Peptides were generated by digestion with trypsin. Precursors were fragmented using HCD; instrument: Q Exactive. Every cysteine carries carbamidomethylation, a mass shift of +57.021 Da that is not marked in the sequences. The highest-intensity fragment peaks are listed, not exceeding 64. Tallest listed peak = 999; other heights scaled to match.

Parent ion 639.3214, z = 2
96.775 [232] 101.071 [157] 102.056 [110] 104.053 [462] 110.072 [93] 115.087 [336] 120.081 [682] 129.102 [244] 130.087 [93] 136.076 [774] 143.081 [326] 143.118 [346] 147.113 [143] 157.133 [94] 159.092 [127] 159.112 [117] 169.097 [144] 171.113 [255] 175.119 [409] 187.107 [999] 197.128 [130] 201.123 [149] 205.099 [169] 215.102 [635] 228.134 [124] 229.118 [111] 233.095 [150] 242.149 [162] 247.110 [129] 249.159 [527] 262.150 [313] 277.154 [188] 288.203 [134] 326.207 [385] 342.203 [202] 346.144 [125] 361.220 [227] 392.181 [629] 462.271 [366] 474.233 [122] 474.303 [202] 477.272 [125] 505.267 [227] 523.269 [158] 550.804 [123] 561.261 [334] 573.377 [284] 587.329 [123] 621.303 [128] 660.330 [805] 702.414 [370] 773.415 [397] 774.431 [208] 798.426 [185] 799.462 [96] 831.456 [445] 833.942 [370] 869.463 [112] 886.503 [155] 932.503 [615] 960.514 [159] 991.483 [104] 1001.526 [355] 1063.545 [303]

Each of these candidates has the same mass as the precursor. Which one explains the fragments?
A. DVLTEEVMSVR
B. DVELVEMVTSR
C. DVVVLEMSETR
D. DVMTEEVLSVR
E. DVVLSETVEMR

D, peptide DVMTEEVLSVR.

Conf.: firm, 99%
Peak identities: Imm-E (102.056), Imm-M (104.053), y_1 (175.119), a_2 (187.107), b_2 (215.102), int. EVL (342.203), b_3 (346.144), y_3 (361.220), y_4 (474.303), y_9-H2O++ (523.269), y_5 (573.377), y_6 (702.414), y_7 (831.456), y_8 (932.503), y_9 (1063.545)
Probably co-isolated: YLDLIVSPDSR (2+, m/z 639.34): y_2 (262.150), b_2 (277.154), b_3 (392.181), y_4 (474.233), b_4 (505.267), y_5 (561.261), y_6 (660.330), y_7 (773.415), y_8 (886.503), y_9 (1001.526)